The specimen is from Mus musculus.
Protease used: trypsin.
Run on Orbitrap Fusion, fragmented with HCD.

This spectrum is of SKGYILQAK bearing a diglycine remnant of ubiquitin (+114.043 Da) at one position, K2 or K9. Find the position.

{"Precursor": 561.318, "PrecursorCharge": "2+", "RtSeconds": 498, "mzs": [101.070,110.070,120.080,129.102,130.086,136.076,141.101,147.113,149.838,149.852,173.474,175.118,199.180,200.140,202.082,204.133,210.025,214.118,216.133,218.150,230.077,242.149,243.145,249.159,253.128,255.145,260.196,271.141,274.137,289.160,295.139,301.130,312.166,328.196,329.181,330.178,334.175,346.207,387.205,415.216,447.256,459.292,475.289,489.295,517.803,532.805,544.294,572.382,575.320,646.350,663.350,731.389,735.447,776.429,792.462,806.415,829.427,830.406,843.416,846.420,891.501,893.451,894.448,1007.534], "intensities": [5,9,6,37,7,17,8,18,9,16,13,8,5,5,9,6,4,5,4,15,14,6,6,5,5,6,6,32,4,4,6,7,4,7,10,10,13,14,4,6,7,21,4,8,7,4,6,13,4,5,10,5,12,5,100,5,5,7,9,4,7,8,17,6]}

Compatible with y1 at 147.113, y4 at 459.292 and y7 at 792.462: K2. Not compatible: K9. Site: K2. Peptide: SK(gg)GYILQAK.

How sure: 99%
Peak annotations:
* 101.070 = immonium Q
* 129.102 = y1-H2O
* 130.086 = y1-NH3
* 136.076 = immonium Y
* 147.113 = y1
* 200.140 = y2-H2O
* 218.150 = y2
* 242.149 = int LQ
* 312.166 = b2-H2O
* 328.196 = y3-H2O
* 329.181 = y3-NH3
* 330.178 = b2
* 334.175 = int GYI
* 346.207 = y3
* 387.205 = b3
* 459.292 = y4
* 517.803 = y8²⁺
* 572.382 = y5
* 663.350 = b5
* 735.447 = y6
* 776.429 = b6
* 792.462 = y7